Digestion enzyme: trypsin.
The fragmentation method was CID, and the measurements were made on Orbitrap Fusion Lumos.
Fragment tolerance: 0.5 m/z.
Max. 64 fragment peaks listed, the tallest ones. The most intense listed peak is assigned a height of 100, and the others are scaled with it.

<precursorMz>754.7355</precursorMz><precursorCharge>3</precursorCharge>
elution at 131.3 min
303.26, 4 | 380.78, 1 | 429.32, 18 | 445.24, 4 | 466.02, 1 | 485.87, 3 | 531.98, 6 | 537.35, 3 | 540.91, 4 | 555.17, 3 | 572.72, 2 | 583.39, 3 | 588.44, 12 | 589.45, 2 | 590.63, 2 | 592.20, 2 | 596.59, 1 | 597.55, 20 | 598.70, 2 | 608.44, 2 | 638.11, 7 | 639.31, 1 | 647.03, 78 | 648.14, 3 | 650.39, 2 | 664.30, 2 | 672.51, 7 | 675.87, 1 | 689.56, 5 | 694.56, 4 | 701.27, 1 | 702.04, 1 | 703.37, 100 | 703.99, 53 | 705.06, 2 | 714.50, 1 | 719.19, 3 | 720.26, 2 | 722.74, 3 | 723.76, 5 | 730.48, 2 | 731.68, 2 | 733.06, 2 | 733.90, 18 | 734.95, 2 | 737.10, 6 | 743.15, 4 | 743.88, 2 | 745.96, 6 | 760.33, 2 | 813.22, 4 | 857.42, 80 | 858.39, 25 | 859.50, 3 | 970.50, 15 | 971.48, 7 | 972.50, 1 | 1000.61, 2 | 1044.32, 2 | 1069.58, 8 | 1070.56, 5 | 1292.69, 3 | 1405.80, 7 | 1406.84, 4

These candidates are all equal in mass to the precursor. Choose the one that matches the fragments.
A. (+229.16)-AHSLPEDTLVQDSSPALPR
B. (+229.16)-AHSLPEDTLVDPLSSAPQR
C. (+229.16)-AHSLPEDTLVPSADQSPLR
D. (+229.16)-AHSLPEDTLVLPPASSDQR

D
Ion types: b and y; matched: 12 for A, 14 for B, 12 for C and 19 for D.

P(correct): 99%
Assigned peaks:
303.26,y2
429.32,y8²⁺
485.87,y9²⁺
540.91,b8²⁺
588.44,b9-H2O²⁺
592.20,y5
597.55,b9²⁺
647.03,b10²⁺
694.56,b11-H2O²⁺
703.37,b11²⁺
813.22,y15²⁺
857.42,y8
858.39,y8 isotope
970.50,y9
1069.58,y10
1070.56,y10 isotope
1292.69,b10
1405.80,b11
1406.84,b11 isotope